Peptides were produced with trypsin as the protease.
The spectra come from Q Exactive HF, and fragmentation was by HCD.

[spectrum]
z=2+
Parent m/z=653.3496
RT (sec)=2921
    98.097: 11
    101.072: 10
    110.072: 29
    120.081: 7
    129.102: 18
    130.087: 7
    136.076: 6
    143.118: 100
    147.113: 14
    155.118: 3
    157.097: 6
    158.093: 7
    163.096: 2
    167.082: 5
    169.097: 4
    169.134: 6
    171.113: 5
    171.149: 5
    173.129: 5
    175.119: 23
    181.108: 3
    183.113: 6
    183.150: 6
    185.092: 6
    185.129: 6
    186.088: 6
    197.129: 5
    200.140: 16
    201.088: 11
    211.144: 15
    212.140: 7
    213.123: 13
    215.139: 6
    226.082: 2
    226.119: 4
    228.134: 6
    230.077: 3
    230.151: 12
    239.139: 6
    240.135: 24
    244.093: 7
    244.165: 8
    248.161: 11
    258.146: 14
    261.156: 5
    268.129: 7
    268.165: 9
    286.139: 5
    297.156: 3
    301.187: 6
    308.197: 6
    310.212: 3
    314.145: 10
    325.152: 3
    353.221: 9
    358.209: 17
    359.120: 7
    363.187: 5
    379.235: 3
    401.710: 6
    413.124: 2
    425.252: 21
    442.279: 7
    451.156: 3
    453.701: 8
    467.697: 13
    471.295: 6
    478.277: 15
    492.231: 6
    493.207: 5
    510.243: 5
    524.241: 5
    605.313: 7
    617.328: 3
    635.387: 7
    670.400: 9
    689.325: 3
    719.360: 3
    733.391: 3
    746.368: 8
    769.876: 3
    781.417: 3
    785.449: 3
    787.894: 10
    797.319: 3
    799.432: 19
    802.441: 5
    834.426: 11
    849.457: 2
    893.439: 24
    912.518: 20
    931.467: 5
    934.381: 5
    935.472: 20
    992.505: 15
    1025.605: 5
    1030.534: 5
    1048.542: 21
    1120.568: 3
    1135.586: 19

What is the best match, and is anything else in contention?
(+57.02)-ISLTTQLEDTK
Est. probability: 85%
Next best: another sequence or form (15%)

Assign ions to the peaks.
101.072 → imm(Q)
129.102 → y1-H2O
130.087 → y1-NH3
143.118 → a1
147.113 → y1
171.113 → b1
230.151 → a2
240.135 → b2-H2O
248.161 → y2
258.146 → b2
353.221 → b3-H2O
363.187 → y3
492.231 → y4
605.313 → y5
834.426 → y7
935.472 → y8
1030.534 → y9-H2O
1048.542 → y9
1135.586 → y10

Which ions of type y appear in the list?
y1, y2, y3, y4, y5, y7, y8, y9 and y10.